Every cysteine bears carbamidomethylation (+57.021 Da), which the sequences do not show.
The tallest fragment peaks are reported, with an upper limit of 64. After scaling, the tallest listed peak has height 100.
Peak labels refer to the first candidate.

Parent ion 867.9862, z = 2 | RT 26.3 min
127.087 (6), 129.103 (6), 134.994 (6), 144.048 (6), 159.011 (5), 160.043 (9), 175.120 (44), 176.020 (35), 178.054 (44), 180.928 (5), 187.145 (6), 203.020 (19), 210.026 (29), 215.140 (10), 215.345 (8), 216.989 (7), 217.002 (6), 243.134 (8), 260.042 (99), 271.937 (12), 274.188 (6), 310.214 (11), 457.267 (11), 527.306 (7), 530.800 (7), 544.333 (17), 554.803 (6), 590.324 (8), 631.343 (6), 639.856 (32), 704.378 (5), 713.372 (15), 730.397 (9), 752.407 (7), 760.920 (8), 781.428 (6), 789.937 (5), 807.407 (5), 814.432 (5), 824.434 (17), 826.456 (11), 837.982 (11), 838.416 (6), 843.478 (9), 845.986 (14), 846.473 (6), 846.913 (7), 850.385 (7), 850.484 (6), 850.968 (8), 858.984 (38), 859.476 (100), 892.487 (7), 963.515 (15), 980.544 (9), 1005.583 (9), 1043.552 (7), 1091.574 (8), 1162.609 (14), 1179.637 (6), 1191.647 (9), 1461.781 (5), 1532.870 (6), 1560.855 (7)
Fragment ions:
175.12,y1 +R
274.19,y2 +V
544.33,y4 +NR
730.40,y6 +GE
843.48,y7 +L
980.54,y8 +H
554.80,y9²⁺ +Q
1179.64,y10 +A
590.32,y10²⁺
639.86,y11²⁺ +V
704.38,y12²⁺ +E
760.92,y13²⁺ +L
215.14,b2 +LT
457.27,b4 +LE
892.49,b8
1005.58,b9 +L
1191.65,b11 +GE
1461.78,b13 +NR
1560.86,b14 +V
527.31,y4-NH3
713.37,y6-NH3
826.46,y7-NH3
963.52,y8-NH3
1091.57,y9-NH3
1162.61,y10-NH3
631.34,y11-NH3²⁺
752.41,y13-NH3²⁺
310.21,b3-H2O
187.15,a2
858.98,parent-H2O²⁺
859.48,parent-NH3²⁺
243.13,int(LE)
Hits: {"LTLEVAQHLGENRVR": 0.99}
Calculated monoisotopic mass: 1733.9537 Da; Mass error: +2.4 ppm; Matched intensity: 52%; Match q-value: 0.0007; Protein's organism: Candidatus Nitrospira; Residues whose order the peaks leave open: L1-T2, G10-E11, N12-R13

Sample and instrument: Organism(s): Candidatus Nitrospira inopinata. Enzymatic digestion was performed using trypsin. Fragmentation was carried out by HCD, with Q Exactive HF as the instrument.